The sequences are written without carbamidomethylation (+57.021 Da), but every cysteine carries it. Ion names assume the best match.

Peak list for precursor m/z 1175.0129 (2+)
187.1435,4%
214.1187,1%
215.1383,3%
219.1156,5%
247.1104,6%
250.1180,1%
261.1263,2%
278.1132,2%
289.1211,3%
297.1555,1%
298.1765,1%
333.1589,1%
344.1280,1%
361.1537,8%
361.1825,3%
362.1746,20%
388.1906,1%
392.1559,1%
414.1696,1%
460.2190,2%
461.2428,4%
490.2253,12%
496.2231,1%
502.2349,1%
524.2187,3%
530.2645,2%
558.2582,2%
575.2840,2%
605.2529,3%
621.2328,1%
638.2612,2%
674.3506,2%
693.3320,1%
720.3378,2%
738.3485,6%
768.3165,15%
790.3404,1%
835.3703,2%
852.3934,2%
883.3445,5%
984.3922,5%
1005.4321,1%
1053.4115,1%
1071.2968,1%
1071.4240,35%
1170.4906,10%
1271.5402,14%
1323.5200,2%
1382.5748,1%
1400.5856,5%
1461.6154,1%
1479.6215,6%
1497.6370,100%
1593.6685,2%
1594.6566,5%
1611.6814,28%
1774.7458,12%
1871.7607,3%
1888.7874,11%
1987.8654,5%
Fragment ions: y3+ (361.1825) | y4+ (490.2253) | y5+ (605.2529) | y6+ (768.3165) | y7+ (883.3445) | y8+ (984.3922) | y9+ (1071.4240) | y10+ (1170.4906) | y11+ (1271.5402) | y12+ (1400.5856) | y13+ (1497.6370) | y14+ (1611.6814) | y15+ (1774.7458) | y16+ (1888.7874) | y17+ (1987.8654) | b2+ (215.1383) | b3+ (362.1746) | b4+ (461.2428) | b5+ (575.2840) | b6+ (738.3485) | b7+ (852.3934) | y9-H2O+ (1053.4115) | y12-H2O+ (1382.5748) | y13-H2O+ (1479.6215) | y14-H2O+ (1593.6685) | y14-NH3+ (1594.6566) | y16-NH3+ (1871.7607) | b3-CH4SO+ (298.1765) | b5-NH3+ (558.2582) | b6-CH4SO+ (674.3506) | b6-H2O+ (720.3378) | b7-NH3+ (835.3703) | a2+ (187.1435) | int VN (214.1187) | int M[+15.9949]V-CO (219.1156) | int M[+15.9949]V (247.1104) | int NY-CO (250.1180) | int IM[+15.9949] (261.1263) | int NY (278.1132) | int M[+15.9949]VN (361.1537) | int NYN (392.1559) | int M[+15.9949]VNY (524.2187)
Proposed peptides: {"TIM[+15.9949]VNYNPETVSTDYDEADR": "confident, 99%"}
Mods: oxidation on M3
Calculated mass: 2348.0114 Da
Matched intensity: 93%
Bonds covered: 16 of 19
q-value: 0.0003
Species: Saccharomyces cerevisiae
Order not shown by the fragments: T1-I2, A18-R20

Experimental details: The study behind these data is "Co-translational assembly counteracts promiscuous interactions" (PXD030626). organism=Saccharomyces cerevisiae. The sample: material: affinity pull-down eluate. Enzyme used for proteolysis: trypsin. Analysis was carried out on Orbitrap Fusion Lumos. The software merged each recognised isotope cluster into one peak at charge 1.